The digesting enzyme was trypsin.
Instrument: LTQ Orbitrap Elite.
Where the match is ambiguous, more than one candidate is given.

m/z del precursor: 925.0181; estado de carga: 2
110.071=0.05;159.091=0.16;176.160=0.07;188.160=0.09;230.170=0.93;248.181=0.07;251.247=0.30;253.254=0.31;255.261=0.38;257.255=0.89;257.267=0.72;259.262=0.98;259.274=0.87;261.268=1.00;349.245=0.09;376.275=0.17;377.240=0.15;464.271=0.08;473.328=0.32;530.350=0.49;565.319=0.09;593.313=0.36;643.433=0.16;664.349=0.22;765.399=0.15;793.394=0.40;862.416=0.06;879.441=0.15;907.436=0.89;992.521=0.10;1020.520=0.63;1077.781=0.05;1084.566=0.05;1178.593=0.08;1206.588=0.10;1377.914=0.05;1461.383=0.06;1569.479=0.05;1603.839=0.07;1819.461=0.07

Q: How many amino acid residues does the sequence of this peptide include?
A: It contains 12 residues.

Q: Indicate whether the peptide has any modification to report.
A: Yes. What should be reported: a TMT 6/10/11-plex tag on the N-terminus and a TMT 6/10/11-plex tag on K12.

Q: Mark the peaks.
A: 376.275 = y1 +K[TMT6plex]; 473.328 = y2 +P; 530.350 = y3 +G; 643.433 = y4 +I; 377.240 = b1 +[TMT6plex]-F; 464.271 = b2 +S; 593.313 = b3 +E; 664.349 = b4 +A; 793.394 = b5 +E; 907.436 = b6 +N; 1020.520 = b7 +L; 1206.588 = b8 +W; 349.245 = a1; 565.319 = a3; 765.399 = a5; 879.441 = a6; 992.521 = a7; 159.091 = imm. W; 230.170 = intact tag

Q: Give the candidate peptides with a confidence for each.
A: [TMT6plex]-FSEAENLWIGPK[TMT6plex]
Est. probability: 99%

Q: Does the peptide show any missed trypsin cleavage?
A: Zero.

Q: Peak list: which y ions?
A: y1, y2, y3 and y4.

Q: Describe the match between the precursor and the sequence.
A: The theoretical m/z is 925.0166, which gives an error of +1.6 ppm.